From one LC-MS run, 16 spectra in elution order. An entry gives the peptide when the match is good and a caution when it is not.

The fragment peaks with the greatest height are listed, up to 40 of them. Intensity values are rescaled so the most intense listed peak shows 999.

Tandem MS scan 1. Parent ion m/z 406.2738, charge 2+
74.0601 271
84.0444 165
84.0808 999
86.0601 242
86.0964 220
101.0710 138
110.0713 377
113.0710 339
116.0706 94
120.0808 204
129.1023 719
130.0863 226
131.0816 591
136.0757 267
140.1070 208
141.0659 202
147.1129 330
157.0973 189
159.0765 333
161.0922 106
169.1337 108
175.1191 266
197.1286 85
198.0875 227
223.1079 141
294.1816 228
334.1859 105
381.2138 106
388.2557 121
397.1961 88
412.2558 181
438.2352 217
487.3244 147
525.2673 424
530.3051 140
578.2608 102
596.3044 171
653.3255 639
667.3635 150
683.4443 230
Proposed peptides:
* KPVVGK[+56.0262]K (prob. 0.40)
Fragment ions:
74.0601 271 unknown
84.0444 165 unknown
84.0808 999 imm K-NH3
86.0601 242 unknown
86.0964 220 unknown
101.0710 138 unknown
110.0713 377 unknown
113.0710 339 unknown
116.0706 94 unknown
120.0808 204 unknown
129.1023 719 y1-H2O
130.0863 226 y1-NH3
131.0816 591 unknown
136.0757 267 unknown
140.1070 208 unknown
141.0659 202 unknown
147.1129 330 y1
157.0973 189 unknown
159.0765 333 unknown
161.0922 106 unknown
169.1337 108 unknown
175.1191 266 unknown
197.1286 85 unknown
198.0875 227 unknown
223.1079 141 unknown
294.1816 228 unknown
334.1859 105 unknown
381.2138 106 unknown
388.2557 121 y3
397.1961 88 unknown
412.2558 181 unknown
438.2352 217 unknown
487.3244 147 y4
525.2673 424 unknown
530.3051 140 unknown
578.2608 102 unknown
596.3044 171 unknown
653.3255 639 unknown
667.3635 150 unknown
683.4443 230 y6

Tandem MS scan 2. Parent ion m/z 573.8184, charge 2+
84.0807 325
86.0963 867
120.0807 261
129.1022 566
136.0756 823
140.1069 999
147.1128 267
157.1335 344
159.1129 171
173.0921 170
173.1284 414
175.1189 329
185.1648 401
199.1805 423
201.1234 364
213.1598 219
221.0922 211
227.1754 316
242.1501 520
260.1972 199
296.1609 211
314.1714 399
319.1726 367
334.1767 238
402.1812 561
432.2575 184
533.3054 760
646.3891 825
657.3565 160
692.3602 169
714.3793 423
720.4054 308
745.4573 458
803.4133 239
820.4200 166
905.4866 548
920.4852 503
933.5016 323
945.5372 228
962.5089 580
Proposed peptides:
* K[+56.0262]GC[+57.0215]VITISGR (prob. 0.75)
* [+56.0262]-KGC[+57.0215]VITISGR (prob. 0.15)
Fragment ions for the first candidate:
84.0807 325 unknown
86.0963 867 imm L/I
120.0807 261 unknown
129.1022 566 unknown
136.0756 823 unknown
140.1069 999 unknown
147.1128 267 unknown
157.1335 344 a1
159.1129 171 unknown
173.0921 170 unknown
173.1284 414 int IS-CO
175.1189 329 y1
185.1648 401 int VI-CO
199.1805 423 unknown
201.1234 364 int IS
213.1598 219 int VI
221.0922 211 unknown
227.1754 316 unknown
242.1501 520 b2
260.1972 199 unknown
296.1609 211 unknown
314.1714 399 unknown
319.1726 367 y3
334.1767 238 unknown
402.1812 561 b3
432.2575 184 y4
533.3054 760 y5
646.3891 825 y6
657.3565 160 unknown
692.3602 169 unknown
714.3793 423 unknown
720.4054 308 unknown
745.4573 458 y7
803.4133 239 unknown
820.4200 166 unknown
905.4866 548 y8
920.4852 503 unknown
933.5016 323 unknown
945.5372 228 unknown
962.5089 580 y9

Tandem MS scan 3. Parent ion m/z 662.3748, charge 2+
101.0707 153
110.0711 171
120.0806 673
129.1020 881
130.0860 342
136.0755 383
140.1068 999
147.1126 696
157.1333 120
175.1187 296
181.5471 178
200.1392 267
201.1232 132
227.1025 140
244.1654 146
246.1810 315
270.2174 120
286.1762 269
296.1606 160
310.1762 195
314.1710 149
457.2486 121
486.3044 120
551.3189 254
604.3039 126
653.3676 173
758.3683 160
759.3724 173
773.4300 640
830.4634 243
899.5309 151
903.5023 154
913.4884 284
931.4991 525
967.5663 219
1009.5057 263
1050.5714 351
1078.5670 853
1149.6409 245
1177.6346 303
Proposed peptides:
* LRQIFN[+0.9840]GTFVK (prob. 0.98)
Fragment ions:
101.0707 153 imm Q
110.0711 171 unknown
120.0806 673 imm F
129.1020 881 y1-H2O
130.0860 342 y1-NH3
136.0755 383 unknown
140.1068 999 unknown
147.1126 696 y1
157.1333 120 unknown
175.1187 296 unknown
181.5471 178 unknown
200.1392 267 unknown
201.1232 132 unknown
227.1025 140 unknown
244.1654 146 unknown
246.1810 315 y2
270.2174 120 unknown
286.1762 269 unknown
296.1606 160 unknown
310.1762 195 unknown
314.1710 149 unknown
457.2486 121 b8-H2O^2
486.3044 120 unknown
551.3189 254 y5
604.3039 126 unknown
653.3676 173 p-H2O^2
758.3683 160 unknown
759.3724 173 unknown
773.4300 640 b6
830.4634 243 unknown
899.5309 151 unknown
903.5023 154 a8
913.4884 284 b8-H2O
931.4991 525 b8
967.5663 219 unknown
1009.5057 263 unknown
1050.5714 351 a9
1078.5670 853 b9
1149.6409 245 a10
1177.6346 303 b10

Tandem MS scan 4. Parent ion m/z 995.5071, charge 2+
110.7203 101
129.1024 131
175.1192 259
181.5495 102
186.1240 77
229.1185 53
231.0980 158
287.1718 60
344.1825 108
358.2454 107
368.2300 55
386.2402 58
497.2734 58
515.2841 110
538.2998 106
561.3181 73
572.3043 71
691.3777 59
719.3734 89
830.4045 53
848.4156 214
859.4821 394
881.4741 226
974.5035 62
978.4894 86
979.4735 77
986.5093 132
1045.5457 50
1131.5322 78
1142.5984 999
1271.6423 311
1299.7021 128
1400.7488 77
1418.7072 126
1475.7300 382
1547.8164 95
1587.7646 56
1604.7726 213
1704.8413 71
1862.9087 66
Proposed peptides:
* KGTVEGFEPADNK[+56.0262]C[+57.0215]LLR (prob. 0.90)
Fragment ions:
110.7203 101 unknown
129.1024 131 unknown
175.1192 259 y1
181.5495 102 unknown
186.1240 77 b2
229.1185 53 int VE
231.0980 158 unknown
287.1718 60 b3
344.1825 108 unknown
358.2454 107 a4
368.2300 55 b4-H2O
386.2402 58 b4
497.2734 58 b5-H2O
515.2841 110 b5
538.2998 106 unknown
561.3181 73 y4
572.3043 71 b6
691.3777 59 a7
719.3734 89 b7
830.4045 53 b8-H2O
848.4156 214 b8
859.4821 394 y6
881.4741 226 unknown
974.5035 62 y7
978.4894 86 unknown
979.4735 77 unknown
986.5093 132 p-H2O^2
1045.5457 50 y8
1131.5322 78 b11
1142.5984 999 y9
1271.6423 311 y10
1299.7021 128 unknown
1400.7488 77 unknown
1418.7072 126 y11
1475.7300 382 y12
1547.8164 95 unknown
1587.7646 56 unknown
1604.7726 213 y13
1704.8413 71 unknown
1862.9087 66 unknown

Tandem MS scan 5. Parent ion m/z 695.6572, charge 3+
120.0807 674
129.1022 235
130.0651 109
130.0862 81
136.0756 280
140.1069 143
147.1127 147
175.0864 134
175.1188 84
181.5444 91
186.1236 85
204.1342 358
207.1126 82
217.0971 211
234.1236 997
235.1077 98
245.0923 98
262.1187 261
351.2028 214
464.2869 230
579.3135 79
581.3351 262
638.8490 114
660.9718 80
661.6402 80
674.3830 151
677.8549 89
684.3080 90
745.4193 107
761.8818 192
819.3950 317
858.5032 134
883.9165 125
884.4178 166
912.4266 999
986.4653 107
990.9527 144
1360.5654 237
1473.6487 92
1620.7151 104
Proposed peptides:
* NFGEDMDDERLK[+56.0262]DLFGK (prob. 0.85)
Fragment ions:
120.0807 674 imm F
129.1022 235 y1-H2O
130.0651 109 unknown
130.0862 81 y1-NH3
136.0756 280 unknown
140.1069 143 unknown
147.1127 147 y1
175.0864 134 unknown
175.1188 84 unknown
181.5444 91 unknown
186.1236 85 y2-H2O
204.1342 358 y2
207.1126 82 unknown
217.0971 211 unknown
234.1236 997 a2
235.1077 98 unknown
245.0923 98 b2-NH3
262.1187 261 b2
351.2028 214 y3
464.2869 230 y4
579.3135 79 y5
581.3351 262 y9^2
638.8490 114 y10^2
660.9718 80 unknown
661.6402 80 unknown
674.3830 151 unknown
677.8549 89 unknown
684.3080 90 unknown
745.4193 107 y6-H2O
761.8818 192 y12^2
819.3950 317 y13^2
858.5032 134 y7-H2O
883.9165 125 y14^2
884.4178 166 y14^2 iso1
912.4266 999 y15^2
986.4653 107 unknown
990.9527 144 unknown
1360.5654 237 unknown
1473.6487 92 unknown
1620.7151 104 unknown

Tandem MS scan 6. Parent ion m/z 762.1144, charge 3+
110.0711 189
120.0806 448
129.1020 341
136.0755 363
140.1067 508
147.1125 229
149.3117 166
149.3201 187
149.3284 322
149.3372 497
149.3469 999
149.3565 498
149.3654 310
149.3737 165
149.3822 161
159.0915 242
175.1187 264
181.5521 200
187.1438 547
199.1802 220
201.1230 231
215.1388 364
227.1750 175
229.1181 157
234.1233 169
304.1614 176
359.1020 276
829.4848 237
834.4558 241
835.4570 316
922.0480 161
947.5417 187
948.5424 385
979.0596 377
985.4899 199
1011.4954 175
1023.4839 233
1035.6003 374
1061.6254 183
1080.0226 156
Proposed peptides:
* TLLDK[+56.0262]ALTQRPDYIK[+56.0262]AVVK (prob. 0.40)
Fragment ions:
110.0711 189 unknown
120.0806 448 unknown
129.1020 341 y1-H2O
136.0755 363 imm Y
140.1067 508 unknown
147.1125 229 y1
149.3117 166 unknown
149.3201 187 unknown
149.3284 322 unknown
149.3372 497 unknown
149.3469 999 unknown
149.3565 498 unknown
149.3654 310 unknown
149.3737 165 unknown
149.3822 161 unknown
159.0915 242 unknown
175.1187 264 unknown
181.5521 200 unknown
187.1438 547 a2
199.1802 220 unknown
201.1230 231 unknown
215.1388 364 b2
227.1750 175 unknown
229.1181 157 unknown
234.1233 169 unknown
304.1614 176 unknown
359.1020 276 unknown
829.4848 237 y14^2
834.4558 241 b14-NH3^2
835.4570 316 unknown
922.0480 161 unknown
947.5417 187 unknown
948.5424 385 unknown
979.0596 377 y16^2
985.4899 199 unknown
1011.4954 175 unknown
1023.4839 233 unknown
1035.6003 374 y17^2
1061.6254 183 unknown
1080.0226 156 unknown

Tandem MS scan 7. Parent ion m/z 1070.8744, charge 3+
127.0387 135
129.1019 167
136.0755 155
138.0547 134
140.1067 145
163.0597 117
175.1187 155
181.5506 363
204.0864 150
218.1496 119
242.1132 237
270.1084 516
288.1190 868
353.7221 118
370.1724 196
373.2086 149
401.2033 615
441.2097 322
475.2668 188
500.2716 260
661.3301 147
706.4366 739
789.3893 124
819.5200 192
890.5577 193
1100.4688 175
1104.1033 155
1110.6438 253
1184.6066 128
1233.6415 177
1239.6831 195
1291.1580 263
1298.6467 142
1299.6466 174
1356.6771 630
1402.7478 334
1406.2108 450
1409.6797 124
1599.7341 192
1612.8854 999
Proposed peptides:
* GASGPAGPPGAQGPPGLQGM[+15.9949]PGERGAAGIAGPKGDR as its M+1 isotope (prob. 0.50)
* LLKPREM[+15.9949]EQQMQRILDNTSEPQPGEAR (prob. 0.05)
Fragment ions for the first candidate:
127.0387 135 unknown
129.1019 167 unknown
136.0755 155 unknown
138.0547 134 unknown
140.1067 145 unknown
163.0597 117 unknown
175.1187 155 y1
181.5506 363 unknown
204.0864 150 unknown
218.1496 119 unknown
242.1132 237 unknown
270.1084 516 unknown
288.1190 868 unknown
353.7221 118 unknown
370.1724 196 b5
373.2086 149 unknown
401.2033 615 unknown
441.2097 322 b6
475.2668 188 y4
500.2716 260 unknown
661.3301 147 unknown
706.4366 739 unknown
789.3893 124 unknown
819.5200 192 unknown
890.5577 193 unknown
1100.4688 175 unknown
1104.1033 155 unknown
1110.6438 253 unknown
1184.6066 128 unknown
1233.6415 177 unknown
1239.6831 195 unknown
1291.1580 263 b30^2
1298.6467 142 unknown
1299.6466 174 y28-NH3^2
1356.6771 630 y29^2
1402.7478 334 unknown
1406.2108 450 unknown
1409.6797 124 unknown
1599.7341 192 unknown
1612.8854 999 unknown

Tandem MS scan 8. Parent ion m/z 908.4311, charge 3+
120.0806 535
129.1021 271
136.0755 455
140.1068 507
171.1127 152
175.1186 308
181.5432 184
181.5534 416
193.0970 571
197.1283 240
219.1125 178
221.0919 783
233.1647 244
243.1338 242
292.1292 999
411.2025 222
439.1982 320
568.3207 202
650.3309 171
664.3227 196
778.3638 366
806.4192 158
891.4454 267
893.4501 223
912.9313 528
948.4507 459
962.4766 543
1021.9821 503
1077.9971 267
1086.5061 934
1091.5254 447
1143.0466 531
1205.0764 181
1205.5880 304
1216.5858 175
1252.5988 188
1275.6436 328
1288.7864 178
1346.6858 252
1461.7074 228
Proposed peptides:
* GYAFIEFASFEDAK[+56.0262]EALNSC[+57.0215]NKR (prob. 0.90)
Fragment ions:
120.0806 535 imm F
129.1021 271 unknown
136.0755 455 imm Y
140.1068 507 unknown
171.1127 152 unknown
175.1186 308 y1
181.5432 184 unknown
181.5534 416 unknown
193.0970 571 a2
197.1283 240 unknown
219.1125 178 int AF
221.0919 783 b2
233.1647 244 unknown
243.1338 242 int IE
292.1292 999 b3
411.2025 222 a4
439.1982 320 b4
568.3207 202 unknown
650.3309 171 unknown
664.3227 196 y5
778.3638 366 y6
806.4192 158 unknown
891.4454 267 y7
893.4501 223 unknown
912.9313 528 y15^2
948.4507 459 y16^2
962.4766 543 y8
1021.9821 503 y17^2
1077.9971 267 y18-NH3^2
1086.5061 934 y18^2
1091.5254 447 y9
1143.0466 531 y19^2
1205.0764 181 unknown
1205.5880 304 unknown
1216.5858 175 y20^2
1252.5988 188 unknown
1275.6436 328 y10
1288.7864 178 unknown
1346.6858 252 y11
1461.7074 228 y12

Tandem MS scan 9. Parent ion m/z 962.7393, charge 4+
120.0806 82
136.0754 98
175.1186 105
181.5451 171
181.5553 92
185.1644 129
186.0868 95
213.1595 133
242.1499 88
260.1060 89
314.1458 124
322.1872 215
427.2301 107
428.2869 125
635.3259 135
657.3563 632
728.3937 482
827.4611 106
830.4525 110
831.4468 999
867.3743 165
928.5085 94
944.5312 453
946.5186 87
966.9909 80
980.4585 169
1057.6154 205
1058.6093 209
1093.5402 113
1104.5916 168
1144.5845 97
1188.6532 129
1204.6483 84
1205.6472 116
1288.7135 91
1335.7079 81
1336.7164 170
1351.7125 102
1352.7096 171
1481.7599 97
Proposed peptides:
* GQQLVMMPNK[+56.0262]HNVEVLGILSDDVETDTVAPGENLK as its M+1 isotope (prob. 0.40)
Fragment ions:
120.0806 82 unknown
136.0754 98 unknown
175.1186 105 unknown
181.5451 171 unknown
181.5553 92 unknown
185.1644 129 unknown
186.0868 95 b2
213.1595 133 unknown
242.1499 88 unknown
260.1060 89 unknown
314.1458 124 b3
322.1872 215 unknown
427.2301 107 b4
428.2869 125 unknown
635.3259 135 unknown
657.3563 632 y6
728.3937 482 y7
827.4611 106 y8
830.4525 110 unknown
831.4468 999 unknown
867.3743 165 unknown
928.5085 94 y9
944.5312 453 unknown
946.5186 87 unknown
966.9909 80 unknown
980.4585 169 unknown
1057.6154 205 unknown
1058.6093 209 unknown
1093.5402 113 unknown
1104.5916 168 unknown
1144.5845 97 y11
1188.6532 129 unknown
1204.6483 84 unknown
1205.6472 116 unknown
1288.7135 91 unknown
1335.7079 81 unknown
1336.7164 170 unknown
1351.7125 102 unknown
1352.7096 171 unknown
1481.7599 97 y27^2

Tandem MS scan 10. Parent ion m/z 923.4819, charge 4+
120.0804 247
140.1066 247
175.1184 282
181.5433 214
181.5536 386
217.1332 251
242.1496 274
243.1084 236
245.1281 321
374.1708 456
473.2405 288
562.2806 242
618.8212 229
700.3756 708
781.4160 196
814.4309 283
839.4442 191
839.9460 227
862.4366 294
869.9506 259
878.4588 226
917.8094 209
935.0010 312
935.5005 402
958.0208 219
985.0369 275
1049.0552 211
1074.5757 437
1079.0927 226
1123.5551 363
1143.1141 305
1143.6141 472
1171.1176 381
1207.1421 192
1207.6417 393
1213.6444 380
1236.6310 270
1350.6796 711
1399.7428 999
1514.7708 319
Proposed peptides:
* LTRPGSSYFNLNPFEVLQIDPEVTDEEIK[+56.0262]KR (prob. 0.20)
* LTRPGSSYFNLNPFEVLQIDPEVTDEEIKK[+56.0262]R (prob. 0.15)
Fragment ions for the first candidate:
120.0804 247 imm F
140.1066 247 unknown
175.1184 282 y1
181.5433 214 unknown
181.5536 386 unknown
217.1332 251 int PF-CO
242.1496 274 int LQ
243.1084 236 unknown
245.1281 321 int PF
374.1708 456 int PFE
473.2405 288 int PFEV
562.2806 242 b10^2
618.8212 229 b11^2
700.3756 708 y11^2
781.4160 196 unknown
814.4309 283 y13^2
839.4442 191 unknown
839.9460 227 unknown
862.4366 294 b8
869.9506 259 y14-NH3^2
878.4588 226 y14^2
917.8094 209 unknown
935.0010 312 y15^2
935.5005 402 y15^2 iso1
958.0208 219 unknown
985.0369 275 unknown
1049.0552 211 y17^2
1074.5757 437 y8
1079.0927 226 unknown
1123.5551 363 b10
1143.1141 305 unknown
1143.6141 472 unknown
1171.1176 381 y19^2
1207.1421 192 unknown
1207.6417 393 unknown
1213.6444 380 unknown
1236.6310 270 b11
1350.6796 711 b12
1399.7428 999 y11
1514.7708 319 y12

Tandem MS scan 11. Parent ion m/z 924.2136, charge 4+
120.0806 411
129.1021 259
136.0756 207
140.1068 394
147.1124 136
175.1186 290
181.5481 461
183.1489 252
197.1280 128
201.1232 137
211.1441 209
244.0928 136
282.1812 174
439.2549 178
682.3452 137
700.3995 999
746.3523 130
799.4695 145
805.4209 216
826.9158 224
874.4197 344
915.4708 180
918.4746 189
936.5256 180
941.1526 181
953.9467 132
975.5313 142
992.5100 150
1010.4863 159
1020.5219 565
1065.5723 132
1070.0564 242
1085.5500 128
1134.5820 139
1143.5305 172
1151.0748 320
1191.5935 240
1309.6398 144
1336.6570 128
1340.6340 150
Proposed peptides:
* AGGSASAMLQPLLDNQVGFK[+57.0215]NMQNVEHVPLSLDR (prob. 0.25)
* AGGSASAMLQPLLDNQVGFKNM[+57.0215]QNVEHVPLSLDR (prob. 0.05)
Fragment ions for the first candidate:
120.0806 411 imm F
129.1021 259 unknown
136.0756 207 unknown
140.1068 394 unknown
147.1124 136 unknown
175.1186 290 y1
181.5481 461 unknown
183.1489 252 unknown
197.1280 128 unknown
201.1232 137 unknown
211.1441 209 unknown
244.0928 136 unknown
282.1812 174 unknown
439.2549 178 int PLLD
682.3452 137 unknown
700.3995 999 y6
746.3523 130 b9
799.4695 145 y7
805.4209 216 unknown
826.9158 224 unknown
874.4197 344 unknown
915.4708 180 unknown
918.4746 189 unknown
936.5256 180 y8
941.1526 181 unknown
953.9467 132 unknown
975.5313 142 unknown
992.5100 150 y16^2
1010.4863 159 unknown
1020.5219 565 unknown
1065.5723 132 y9
1070.0564 242 unknown
1085.5500 128 unknown
1134.5820 139 y19^2
1143.5305 172 unknown
1151.0748 320 unknown
1191.5935 240 unknown
1309.6398 144 unknown
1336.6570 128 unknown
1340.6340 150 unknown

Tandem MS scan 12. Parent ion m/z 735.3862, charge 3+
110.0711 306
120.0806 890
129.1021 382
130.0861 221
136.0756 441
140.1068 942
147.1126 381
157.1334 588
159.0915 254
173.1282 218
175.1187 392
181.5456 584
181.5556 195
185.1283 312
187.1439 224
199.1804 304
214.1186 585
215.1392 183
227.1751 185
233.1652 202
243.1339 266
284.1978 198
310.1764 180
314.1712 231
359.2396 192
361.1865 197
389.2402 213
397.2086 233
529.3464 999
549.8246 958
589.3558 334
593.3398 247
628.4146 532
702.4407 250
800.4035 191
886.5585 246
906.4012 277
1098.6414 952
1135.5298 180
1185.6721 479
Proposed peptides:
* VNFPEN[+0.9840]GFLSPDK[+56.0262]LSLLEK (prob. 0.90)
Fragment ions:
110.0711 306 unknown
120.0806 890 imm F
129.1021 382 y1-H2O
130.0861 221 y1-NH3
136.0756 441 unknown
140.1068 942 unknown
147.1126 381 y1
157.1334 588 unknown
159.0915 254 unknown
173.1282 218 unknown
175.1187 392 unknown
181.5456 584 unknown
181.5556 195 unknown
185.1283 312 unknown
187.1439 224 unknown
199.1804 304 int LL-CO
214.1186 585 b2
215.1392 183 int LE-CO
227.1751 185 int LL
233.1652 202 unknown
243.1339 266 int LE
284.1978 198 unknown
310.1764 180 unknown
314.1712 231 unknown
359.2396 192 unknown
361.1865 197 b3
389.2402 213 y3
397.2086 233 int PDK[+56.0262]
529.3464 999 unknown
549.8246 958 y9^2
589.3558 334 y5
593.3398 247 y10^2
628.4146 532 unknown
702.4407 250 y6
800.4035 191 unknown
886.5585 246 y7
906.4012 277 b8
1098.6414 952 y9
1135.5298 180 unknown
1185.6721 479 y10

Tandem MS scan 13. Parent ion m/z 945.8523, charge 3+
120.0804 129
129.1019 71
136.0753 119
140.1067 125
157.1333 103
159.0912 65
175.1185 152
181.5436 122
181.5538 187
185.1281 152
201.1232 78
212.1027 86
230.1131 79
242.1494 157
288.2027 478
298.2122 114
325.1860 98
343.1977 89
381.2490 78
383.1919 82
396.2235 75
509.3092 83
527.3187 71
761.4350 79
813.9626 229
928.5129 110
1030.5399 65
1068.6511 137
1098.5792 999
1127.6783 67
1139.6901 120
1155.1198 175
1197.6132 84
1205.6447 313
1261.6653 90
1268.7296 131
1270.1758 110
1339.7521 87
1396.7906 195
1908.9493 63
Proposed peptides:
* LALQTIPEDLDLRDDSLLK[+56.0262]NLDIR (prob. 0.30)
Fragment ions:
120.0804 129 unknown
129.1019 71 unknown
136.0753 119 unknown
140.1067 125 unknown
157.1333 103 a2
159.0912 65 unknown
175.1185 152 y1
181.5436 122 unknown
181.5538 187 unknown
185.1281 152 b2
201.1232 78 int SL
212.1027 86 int QT-H2O
230.1131 79 int QT
242.1494 157 int LQ
288.2027 478 y2
298.2122 114 b3
325.1860 98 int LQT-H2O
343.1977 89 int LQT
381.2490 78 unknown
383.1919 82 unknown
396.2235 75 unknown
509.3092 83 b5-H2O
527.3187 71 b5
761.4350 79 unknown
813.9626 229 y13^2
928.5129 110 unknown
1030.5399 65 unknown
1068.6511 137 unknown
1098.5792 999 y18^2
1127.6783 67 y9
1139.6901 120 unknown
1155.1198 175 y19^2
1197.6132 84 unknown
1205.6447 313 y20^2
1261.6653 90 unknown
1268.7296 131 unknown
1270.1758 110 unknown
1339.7521 87 unknown
1396.7906 195 unknown
1908.9493 63 unknown

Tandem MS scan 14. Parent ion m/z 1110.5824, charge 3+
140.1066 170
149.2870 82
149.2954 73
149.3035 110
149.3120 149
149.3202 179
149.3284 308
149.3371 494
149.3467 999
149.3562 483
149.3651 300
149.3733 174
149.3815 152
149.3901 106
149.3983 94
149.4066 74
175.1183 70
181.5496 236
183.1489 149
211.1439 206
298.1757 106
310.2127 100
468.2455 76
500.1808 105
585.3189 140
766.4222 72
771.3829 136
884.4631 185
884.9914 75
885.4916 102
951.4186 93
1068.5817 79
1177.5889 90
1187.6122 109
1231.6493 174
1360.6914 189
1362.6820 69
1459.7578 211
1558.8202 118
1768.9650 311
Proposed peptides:
* ATPLSSTVTLSMSADVPLVVEYK[+56.0262]IADMGHLK (prob. 0.40)
Fragment ions:
140.1066 170 unknown
149.2870 82 unknown
149.2954 73 unknown
149.3035 110 unknown
149.3120 149 unknown
149.3202 179 unknown
149.3284 308 unknown
149.3371 494 unknown
149.3467 999 unknown
149.3562 483 unknown
149.3651 300 unknown
149.3733 174 unknown
149.3815 152 unknown
149.3901 106 unknown
149.3983 94 unknown
149.4066 74 unknown
175.1183 70 unknown
181.5496 236 unknown
183.1489 149 unknown
211.1439 206 unknown
298.1757 106 int PLS
310.2127 100 int VPL
468.2455 76 unknown
500.1808 105 unknown
585.3189 140 y5
766.4222 72 unknown
771.3829 136 y7
884.4631 185 y8
884.9914 75 y15^2
885.4916 102 y15^2 iso1
951.4186 93 unknown
1068.5817 79 y9
1177.5889 90 unknown
1187.6122 109 unknown
1231.6493 174 y10
1360.6914 189 y11
1362.6820 69 unknown
1459.7578 211 y12
1558.8202 118 y13
1768.9650 311 y15

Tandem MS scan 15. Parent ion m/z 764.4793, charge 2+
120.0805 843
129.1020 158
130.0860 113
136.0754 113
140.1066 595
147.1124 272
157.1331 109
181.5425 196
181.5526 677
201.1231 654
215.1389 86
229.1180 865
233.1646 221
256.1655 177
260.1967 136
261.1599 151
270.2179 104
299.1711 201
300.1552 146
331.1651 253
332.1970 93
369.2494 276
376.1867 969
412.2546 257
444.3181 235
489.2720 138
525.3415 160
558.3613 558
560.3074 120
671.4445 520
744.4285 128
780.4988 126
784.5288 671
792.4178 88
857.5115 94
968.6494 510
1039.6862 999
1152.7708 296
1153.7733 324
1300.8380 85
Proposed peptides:
* DLFIAK[+56.0262]LLNK[+56.0262]LK (prob. 0.90)
Fragment ions:
120.0805 843 imm F
129.1020 158 y1-H2O
130.0860 113 y1-NH3
136.0754 113 unknown
140.1066 595 unknown
147.1124 272 y1
157.1331 109 unknown
181.5425 196 unknown
181.5526 677 unknown
201.1231 654 a2
215.1389 86 unknown
229.1180 865 b2
233.1646 221 int LF-CO
256.1655 177 int AK[+56.0262]
260.1967 136 y2
261.1599 151 int LF
270.2179 104 unknown
299.1711 201 int NK[+56.0262]
300.1552 146 unknown
331.1651 253 unknown
332.1970 93 int FIA
369.2494 276 int IAK[+56.0262]
376.1867 969 b3
412.2546 257 int LNK[+56.0262]
444.3181 235 y3
489.2720 138 b4
525.3415 160 int K[+56.0262]LLN
558.3613 558 y4
560.3074 120 b5
671.4445 520 y5
744.4285 128 b6
780.4988 126 unknown
784.5288 671 y6
792.4178 88 unknown
857.5115 94 b7
968.6494 510 y7
1039.6862 999 y8
1152.7708 296 y9
1153.7733 324 y9 iso1
1300.8380 85 unknown

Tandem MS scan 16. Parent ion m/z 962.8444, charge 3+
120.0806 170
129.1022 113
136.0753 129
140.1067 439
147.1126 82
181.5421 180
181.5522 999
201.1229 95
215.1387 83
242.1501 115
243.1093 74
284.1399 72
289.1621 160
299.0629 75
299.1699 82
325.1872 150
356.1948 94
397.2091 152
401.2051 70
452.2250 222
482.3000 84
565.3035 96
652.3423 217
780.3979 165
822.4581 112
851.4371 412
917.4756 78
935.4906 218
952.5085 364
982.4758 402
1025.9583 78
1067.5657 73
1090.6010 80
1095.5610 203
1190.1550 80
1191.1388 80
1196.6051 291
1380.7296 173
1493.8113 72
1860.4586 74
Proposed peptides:
* QNISPDK[+56.0262]IPWSALK[+56.0262]TLMAQSIYGGR (prob. 0.80)
Fragment ions:
120.0806 170 unknown
129.1022 113 unknown
136.0753 129 imm Y
140.1067 439 unknown
147.1126 82 unknown
181.5421 180 unknown
181.5522 999 unknown
201.1229 95 int IS
215.1387 83 int TL
242.1501 115 unknown
243.1093 74 b2
284.1399 72 int PW
289.1621 160 y3
299.0629 75 unknown
299.1699 82 unknown
325.1872 150 unknown
356.1948 94 b3
397.2091 152 int PDK[+56.0262]
401.2051 70 unknown
452.2250 222 y4
482.3000 84 unknown
565.3035 96 y5
652.3423 217 y6
780.3979 165 y7
822.4581 112 unknown
851.4371 412 y8
917.4756 78 unknown
935.4906 218 b8-NH3
952.5085 364 b8
982.4758 402 y9
1025.9583 78 unknown
1067.5657 73 unknown
1090.6010 80 unknown
1095.5610 203 y10
1190.1550 80 unknown
1191.1388 80 unknown
1196.6051 291 y11
1380.7296 173 y12
1493.8113 72 y13
1860.4586 74 unknown

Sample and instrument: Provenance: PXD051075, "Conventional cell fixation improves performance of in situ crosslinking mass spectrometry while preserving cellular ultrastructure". Organisms in this study: Escherichia coli and Homo sapiens. Enzyme: trypsin. Instrument: Orbitrap Eclipse, HCD.